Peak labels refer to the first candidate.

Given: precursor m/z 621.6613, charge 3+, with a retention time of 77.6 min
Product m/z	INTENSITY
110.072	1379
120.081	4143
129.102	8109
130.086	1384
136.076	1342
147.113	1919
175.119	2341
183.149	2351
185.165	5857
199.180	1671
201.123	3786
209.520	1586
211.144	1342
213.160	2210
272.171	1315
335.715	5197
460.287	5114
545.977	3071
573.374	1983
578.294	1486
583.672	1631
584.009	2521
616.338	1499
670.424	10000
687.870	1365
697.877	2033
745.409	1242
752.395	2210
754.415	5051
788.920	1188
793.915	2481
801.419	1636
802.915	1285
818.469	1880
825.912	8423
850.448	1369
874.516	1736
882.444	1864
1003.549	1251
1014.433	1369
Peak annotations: y1 +R = 175.119, y4 +TAL = 460.287, y5 +I = 573.374, y6 +P = 670.424, y6 2+ = 335.715, y8 +GF = 874.516, y9 +E = 1003.549, y12 2+ +NEK = 687.870, y13 2+ +E = 752.395, y14 2+ +M[Oxidation] = 825.912, y15 2+ +L = 882.444, b2 +VL = 213.160, y14-CH4SO 2+ = 793.915, a2 = 185.165, internal PI-CO = 183.149, internal PI = 211.144, Imm-F = 120.081
Likeliest peptide: VLM[Oxidation]ENEKEGFPITALR
Match confidence: confident
Other candidates: nothing close
Modifications: oxidation on M3; Elemental formula: C82H135N21O26S; Calculated monoisotopic mass: 1861.9608 Da; Precursor mass error: +0.7 ppm; From protein: Cyclin-dependent kinase 9 (CDK9, P50750); Residues: 50-65

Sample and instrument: This sample is of Homo sapiens origin. The proteins had been digested by trypsin. Note that fragmentation was by HCD.